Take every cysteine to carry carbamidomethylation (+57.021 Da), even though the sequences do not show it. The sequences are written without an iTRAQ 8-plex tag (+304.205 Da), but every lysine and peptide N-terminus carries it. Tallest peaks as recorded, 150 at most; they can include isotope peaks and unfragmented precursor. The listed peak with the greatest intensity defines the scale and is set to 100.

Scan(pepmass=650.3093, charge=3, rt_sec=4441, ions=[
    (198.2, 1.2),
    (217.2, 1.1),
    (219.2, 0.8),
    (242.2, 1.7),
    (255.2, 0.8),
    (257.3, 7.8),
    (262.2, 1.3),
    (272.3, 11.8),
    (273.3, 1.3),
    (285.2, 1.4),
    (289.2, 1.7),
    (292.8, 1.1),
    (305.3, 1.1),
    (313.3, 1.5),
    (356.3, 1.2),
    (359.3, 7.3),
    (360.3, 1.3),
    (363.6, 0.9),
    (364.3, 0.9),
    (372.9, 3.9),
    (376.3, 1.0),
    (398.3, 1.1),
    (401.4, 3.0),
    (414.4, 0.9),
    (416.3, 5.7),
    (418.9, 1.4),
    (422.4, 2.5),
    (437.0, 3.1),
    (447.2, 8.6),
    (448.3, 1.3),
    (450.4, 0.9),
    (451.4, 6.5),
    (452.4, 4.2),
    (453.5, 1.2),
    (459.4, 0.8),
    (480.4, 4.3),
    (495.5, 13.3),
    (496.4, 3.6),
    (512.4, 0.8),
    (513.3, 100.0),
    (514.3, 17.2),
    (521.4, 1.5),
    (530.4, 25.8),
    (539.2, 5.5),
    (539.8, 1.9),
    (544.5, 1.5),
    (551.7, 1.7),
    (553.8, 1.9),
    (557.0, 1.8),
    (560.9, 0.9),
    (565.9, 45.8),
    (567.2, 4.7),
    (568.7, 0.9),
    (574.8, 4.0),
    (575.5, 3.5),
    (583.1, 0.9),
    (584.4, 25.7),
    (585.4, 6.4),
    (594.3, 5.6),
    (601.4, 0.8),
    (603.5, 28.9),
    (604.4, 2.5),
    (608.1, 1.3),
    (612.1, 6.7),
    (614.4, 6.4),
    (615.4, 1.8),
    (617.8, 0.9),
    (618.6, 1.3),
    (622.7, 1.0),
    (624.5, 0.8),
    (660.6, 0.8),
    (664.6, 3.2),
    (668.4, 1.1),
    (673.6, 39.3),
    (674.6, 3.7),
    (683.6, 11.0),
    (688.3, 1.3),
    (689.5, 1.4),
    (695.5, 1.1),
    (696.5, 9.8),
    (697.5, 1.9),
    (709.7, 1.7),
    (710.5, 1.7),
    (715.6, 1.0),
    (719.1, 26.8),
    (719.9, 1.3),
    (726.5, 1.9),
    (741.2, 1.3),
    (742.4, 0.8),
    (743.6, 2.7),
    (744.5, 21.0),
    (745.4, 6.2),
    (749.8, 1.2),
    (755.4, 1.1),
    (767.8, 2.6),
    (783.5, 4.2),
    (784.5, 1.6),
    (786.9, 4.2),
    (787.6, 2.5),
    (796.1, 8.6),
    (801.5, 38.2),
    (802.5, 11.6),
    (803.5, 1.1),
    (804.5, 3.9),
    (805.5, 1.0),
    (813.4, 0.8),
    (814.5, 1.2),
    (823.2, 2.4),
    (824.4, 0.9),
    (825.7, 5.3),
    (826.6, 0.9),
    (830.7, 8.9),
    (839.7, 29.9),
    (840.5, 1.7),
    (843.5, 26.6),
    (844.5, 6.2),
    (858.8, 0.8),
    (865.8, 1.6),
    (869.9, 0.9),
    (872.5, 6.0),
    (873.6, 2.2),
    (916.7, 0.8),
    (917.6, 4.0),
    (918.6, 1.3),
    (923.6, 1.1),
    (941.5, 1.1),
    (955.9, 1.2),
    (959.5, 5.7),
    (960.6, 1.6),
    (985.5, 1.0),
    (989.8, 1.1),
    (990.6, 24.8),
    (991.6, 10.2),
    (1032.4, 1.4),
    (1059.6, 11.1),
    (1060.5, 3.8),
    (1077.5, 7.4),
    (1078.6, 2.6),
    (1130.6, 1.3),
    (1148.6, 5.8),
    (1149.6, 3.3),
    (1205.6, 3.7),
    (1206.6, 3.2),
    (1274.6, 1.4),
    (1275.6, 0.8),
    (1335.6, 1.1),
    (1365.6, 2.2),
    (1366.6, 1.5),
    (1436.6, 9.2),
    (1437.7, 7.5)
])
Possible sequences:
1. FDEFFSAGCAPGSPR, almost certain
Modifications: only the fixed ones | Formula: C80[13C]7H125N22[15N]O26S | Mass error: -1.6 ppm | Explained intensity: 71% | Bonds covered: 12 of 14 | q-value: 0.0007 | Observed mass: 1947.906 Da
Fragment matches:
257.3,y(5)^2
272.3,y(2)
359.3,y(3)
360.3,y(3)+i
372.9,y(7)^2
401.4,y(8)^2
416.3,y(4)
437.0,y(9)^2
452.4,b(1)
453.5,b(1)+i
480.4,y(10)^2
513.3,y(5)
514.3,y(5)+i
565.9,b(7)-18^2
574.8,b(7)^2
584.4,y(6)
585.4,y(6)+i
603.5,b(8)^2
683.6,b(9)^2
696.5,b(3)
697.5,b(3)+i
719.1,b(10)^2
744.5,y(7)
745.4,y(7)+i
783.5,y(8)-18
784.5,y(8)-18+i
786.9,b(12)-18^2
796.1,b(12)^2
801.5,y(8)
802.5,y(8)+i
830.7,b(13)-18^2
839.7,b(13)^2
843.5,b(4)
844.5,b(4)+i
872.5,y(9)
873.6,y(9)+i
959.5,y(10)
960.6,y(10)+i
990.6,b(5)
991.6,b(5)+i
1059.6,b(6)-18
1060.5,b(6)-18+i
1077.5,b(6)
1078.6,b(6)+i
1148.6,b(7)
1149.6,b(7)+i
1205.6,b(8)
1206.6,b(8)+i
1365.6,b(9)
1366.6,b(9)+i
1436.6,b(10)
1437.7,b(10)+i

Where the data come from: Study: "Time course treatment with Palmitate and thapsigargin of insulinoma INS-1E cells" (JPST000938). Source species: Rattus rattus. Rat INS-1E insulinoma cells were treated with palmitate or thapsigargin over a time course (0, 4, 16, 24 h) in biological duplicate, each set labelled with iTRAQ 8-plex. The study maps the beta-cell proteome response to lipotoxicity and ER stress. The sample: material: INS-1E insulinoma cells; strain: INS-1E. The proteins were cleaved with trypsin. Mass spectrometer: LTQ Orbitrap Velos. Fragmentation method: CID. The fragment scans are low resolution (about ±0.5 m/z).